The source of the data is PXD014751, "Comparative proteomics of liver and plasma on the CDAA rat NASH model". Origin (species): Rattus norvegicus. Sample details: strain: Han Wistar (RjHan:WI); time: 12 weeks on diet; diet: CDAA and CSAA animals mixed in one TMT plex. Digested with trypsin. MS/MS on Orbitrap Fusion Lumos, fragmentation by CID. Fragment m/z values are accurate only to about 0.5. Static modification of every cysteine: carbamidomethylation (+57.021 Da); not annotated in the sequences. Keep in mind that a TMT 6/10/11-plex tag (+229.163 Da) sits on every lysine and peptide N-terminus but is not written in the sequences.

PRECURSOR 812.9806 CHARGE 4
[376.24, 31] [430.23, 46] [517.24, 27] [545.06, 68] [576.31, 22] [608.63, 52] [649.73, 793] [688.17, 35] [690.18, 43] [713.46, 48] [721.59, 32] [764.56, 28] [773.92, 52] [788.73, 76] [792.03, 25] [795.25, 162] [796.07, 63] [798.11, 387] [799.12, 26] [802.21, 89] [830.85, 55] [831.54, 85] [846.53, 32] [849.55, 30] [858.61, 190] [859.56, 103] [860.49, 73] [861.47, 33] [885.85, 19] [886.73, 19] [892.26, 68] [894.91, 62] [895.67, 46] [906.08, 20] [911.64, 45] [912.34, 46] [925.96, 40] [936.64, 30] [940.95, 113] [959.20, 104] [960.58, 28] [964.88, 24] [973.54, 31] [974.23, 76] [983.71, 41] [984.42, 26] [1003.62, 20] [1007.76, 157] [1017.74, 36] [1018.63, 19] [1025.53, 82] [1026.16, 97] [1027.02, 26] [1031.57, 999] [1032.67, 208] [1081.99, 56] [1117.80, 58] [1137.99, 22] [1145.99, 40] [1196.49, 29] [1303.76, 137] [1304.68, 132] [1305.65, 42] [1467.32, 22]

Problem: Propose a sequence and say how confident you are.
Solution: AESPVFVQTDKPIYKPGQTVK
Est. probability: 99%

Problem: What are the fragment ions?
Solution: 376.24: y1, 430.23: b2, 517.24: b3, 576.31: y3, 608.63: y7 2+, 649.73: y11 3+, 713.46: b5, 795.25: y10 2+, 798.11: b15 3+, 858.61: y6, 859.56: y6 13C, 940.95: y19 3+, 1017.74: b14 2+, 1031.57: y12 2+, 1081.99: y13 2+, 1145.99: y14 2+, 1196.49: b15 2+, 1303.76: b10, 1304.68: b10 13C

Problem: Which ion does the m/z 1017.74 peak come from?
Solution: m/z 1017.74: b14 2+, the first 14 residues (AESPVFVQTDKPIY), charge 2+.

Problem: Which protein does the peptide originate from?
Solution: Alpha-1-macroglobulin (A1m, Q63041), residues 123 to 143 (not unique: other genes encoding it, 1).

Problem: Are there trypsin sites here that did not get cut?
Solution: There are none.

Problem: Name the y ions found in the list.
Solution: y1, y3, y6, y7, y10, y11, y12, y13, y14 and y19.